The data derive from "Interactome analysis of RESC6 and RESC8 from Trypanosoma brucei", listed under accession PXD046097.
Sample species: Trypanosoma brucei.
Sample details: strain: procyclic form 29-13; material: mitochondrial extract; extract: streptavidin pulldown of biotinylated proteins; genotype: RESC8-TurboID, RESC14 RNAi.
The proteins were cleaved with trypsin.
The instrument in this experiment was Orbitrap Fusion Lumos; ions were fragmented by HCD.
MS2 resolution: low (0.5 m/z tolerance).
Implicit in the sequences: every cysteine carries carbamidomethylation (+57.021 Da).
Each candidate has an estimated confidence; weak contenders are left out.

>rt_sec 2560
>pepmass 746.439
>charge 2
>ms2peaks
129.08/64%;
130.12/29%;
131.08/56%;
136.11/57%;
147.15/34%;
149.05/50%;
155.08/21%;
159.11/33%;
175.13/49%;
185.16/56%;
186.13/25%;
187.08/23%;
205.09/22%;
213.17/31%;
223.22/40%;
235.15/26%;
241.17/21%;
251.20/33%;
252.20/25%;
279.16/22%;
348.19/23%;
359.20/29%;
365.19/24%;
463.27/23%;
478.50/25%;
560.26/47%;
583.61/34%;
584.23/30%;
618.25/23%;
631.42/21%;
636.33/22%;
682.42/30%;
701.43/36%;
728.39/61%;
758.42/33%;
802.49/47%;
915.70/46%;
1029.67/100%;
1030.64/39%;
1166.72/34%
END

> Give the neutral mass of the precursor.
It comes to 1490.863 Da, via (m/z − 1.00728) × 2.

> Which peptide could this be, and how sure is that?
#1 VILHNLTGTALPSR (0.99)

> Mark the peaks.
mz,ion
1029.67,y10
185.16,a2
175.13,y1
560.26,b5-NH3
802.49,y8
915.70,y9
1030.64,y10 iso1
701.43,y7
1166.72,y11
213.17,b2
584.23,y11^2+
359.20,y3
463.27,b4
631.42,y12-H2O^2+